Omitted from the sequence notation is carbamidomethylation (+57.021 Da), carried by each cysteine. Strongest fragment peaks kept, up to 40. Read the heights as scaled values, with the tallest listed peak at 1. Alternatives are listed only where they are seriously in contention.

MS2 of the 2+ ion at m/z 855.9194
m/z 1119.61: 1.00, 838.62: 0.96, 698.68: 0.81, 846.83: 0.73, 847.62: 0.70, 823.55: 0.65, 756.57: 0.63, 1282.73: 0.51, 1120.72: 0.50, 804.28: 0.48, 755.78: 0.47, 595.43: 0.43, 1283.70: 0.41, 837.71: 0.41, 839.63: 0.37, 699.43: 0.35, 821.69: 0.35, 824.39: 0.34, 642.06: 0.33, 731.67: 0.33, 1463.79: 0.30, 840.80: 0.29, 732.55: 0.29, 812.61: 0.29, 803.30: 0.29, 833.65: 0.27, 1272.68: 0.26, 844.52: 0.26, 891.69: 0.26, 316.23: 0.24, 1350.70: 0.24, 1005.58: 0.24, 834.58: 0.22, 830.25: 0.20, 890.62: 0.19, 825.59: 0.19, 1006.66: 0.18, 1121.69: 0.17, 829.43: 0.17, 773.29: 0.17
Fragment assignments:
595.43  y5
890.62  y8 +SAH
1005.58  y9 +D
1119.61  y10 +N
1282.73  y11 +Y
642.06  y11++
698.68  y12++ +L
812.61  y14++ +LD
316.23  b3 +SLD
1350.70  b12
1463.79  b13 +L
846.83  prec-H2O++
1006.66  y9 iso1
1120.72  y10 iso1
1283.70  y11 iso1
Candidate sequences: {"SLDLYNDSAHYALTK": "99%"}
Modified residues: none | Chemical formula: C76H115N19O26 | Monoisotopic mass: 1709.8261 Da | Precursor mass error: -1.1 ppm | Matched intensity: 41% | Cleavages seen: 9 of 14 | Protein's organism: Mus musculus | Cleavage: one end was not made by the enzyme

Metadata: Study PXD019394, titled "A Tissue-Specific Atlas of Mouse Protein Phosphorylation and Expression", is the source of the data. Organism: Mus musculus. Sample conditions: run type: fraction series; material: brain; extract: whole proteome, in-gel tryptic digest; fraction: 4. Digestion was done with trypsin. Acquisition: CID on LTQ Orbitrap. Fragment tolerance: 0.5 m/z.